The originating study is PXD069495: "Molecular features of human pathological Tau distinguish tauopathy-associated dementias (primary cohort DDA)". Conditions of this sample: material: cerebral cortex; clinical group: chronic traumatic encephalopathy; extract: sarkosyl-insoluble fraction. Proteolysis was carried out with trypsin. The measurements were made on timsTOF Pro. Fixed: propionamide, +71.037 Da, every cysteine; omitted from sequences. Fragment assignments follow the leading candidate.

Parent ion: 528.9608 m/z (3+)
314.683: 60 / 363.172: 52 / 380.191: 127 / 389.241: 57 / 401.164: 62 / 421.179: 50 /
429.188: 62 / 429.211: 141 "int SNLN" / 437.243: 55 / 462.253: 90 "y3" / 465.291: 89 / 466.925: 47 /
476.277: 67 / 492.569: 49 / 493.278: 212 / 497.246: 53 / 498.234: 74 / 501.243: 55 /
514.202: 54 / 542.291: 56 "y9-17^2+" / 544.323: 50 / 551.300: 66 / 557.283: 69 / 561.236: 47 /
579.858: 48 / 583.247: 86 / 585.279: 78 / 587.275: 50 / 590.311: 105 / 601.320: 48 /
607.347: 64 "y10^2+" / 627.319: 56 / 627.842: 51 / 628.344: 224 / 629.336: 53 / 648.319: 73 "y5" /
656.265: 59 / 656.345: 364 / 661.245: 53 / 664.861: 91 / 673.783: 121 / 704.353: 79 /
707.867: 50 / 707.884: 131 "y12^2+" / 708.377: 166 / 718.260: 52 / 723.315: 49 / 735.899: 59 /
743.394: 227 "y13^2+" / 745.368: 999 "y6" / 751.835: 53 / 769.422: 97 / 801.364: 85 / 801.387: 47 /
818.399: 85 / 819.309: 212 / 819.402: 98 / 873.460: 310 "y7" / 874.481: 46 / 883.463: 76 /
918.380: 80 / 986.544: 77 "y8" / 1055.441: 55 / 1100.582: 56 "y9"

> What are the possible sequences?
- VASNLNLKPGECLR | secure

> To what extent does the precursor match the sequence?
Expected m/z 528.9557; deviation +9.6 ppm.